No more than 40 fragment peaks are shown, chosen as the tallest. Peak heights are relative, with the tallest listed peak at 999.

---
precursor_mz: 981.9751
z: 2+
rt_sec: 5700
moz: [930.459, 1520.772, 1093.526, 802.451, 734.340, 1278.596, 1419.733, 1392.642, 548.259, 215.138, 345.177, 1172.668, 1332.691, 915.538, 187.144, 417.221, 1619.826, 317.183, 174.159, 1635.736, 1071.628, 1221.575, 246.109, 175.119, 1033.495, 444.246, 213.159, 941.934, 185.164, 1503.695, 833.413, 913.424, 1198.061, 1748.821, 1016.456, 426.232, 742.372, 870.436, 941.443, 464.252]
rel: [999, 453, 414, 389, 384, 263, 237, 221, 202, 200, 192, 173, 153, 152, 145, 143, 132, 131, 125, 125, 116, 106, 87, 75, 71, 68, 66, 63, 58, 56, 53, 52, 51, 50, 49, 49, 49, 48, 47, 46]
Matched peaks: y1 at 175.119 | a2 at 187.144 | b2 at 215.138 | y3 at 417.221 | y4 at 548.259 | y5 at 734.340 | b7 at 742.372 | y6 at 833.413 | b8 at 870.436 | y7-17 at 913.424 | y7 at 930.459 | b9-17 at 1016.456 | b9 at 1033.495 | y8 at 1093.526 | y9 at 1221.575 | y10 at 1278.596 | y11 at 1392.642 | y12-17 at 1503.695 | y13 at 1635.736 | y14 at 1748.821
Plausible peptides:
  TLLDQNGQYPVWMNQR (99%)
Monoisotopic mass: 1961.9418 Da
Share of listed intensity explained: 57%
Protein: Protein LLP homolog (Llph, G3GY09)
Organism: Cricetulus griseus
Precursor neutral mass: 1961.936 Da
Probable second peptide in the scan: TSGVVTSC(cam)TGVLPQLSMVK (2+, m/z 982.51): b3 at 246.109 | b4 at 345.177 | b5 at 444.246 | y4 at 464.252 | y7 at 802.451 | y8 at 915.538 | y10 at 1071.628 | y11 at 1172.668 | y13 at 1419.733 | y14 at 1520.772

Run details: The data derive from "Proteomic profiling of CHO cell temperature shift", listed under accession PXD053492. The sample was taken from Cricetulus griseus. Proteolytic enzyme: trypsin. Data were collected with HCD fragmentation on Orbitrap Eclipse.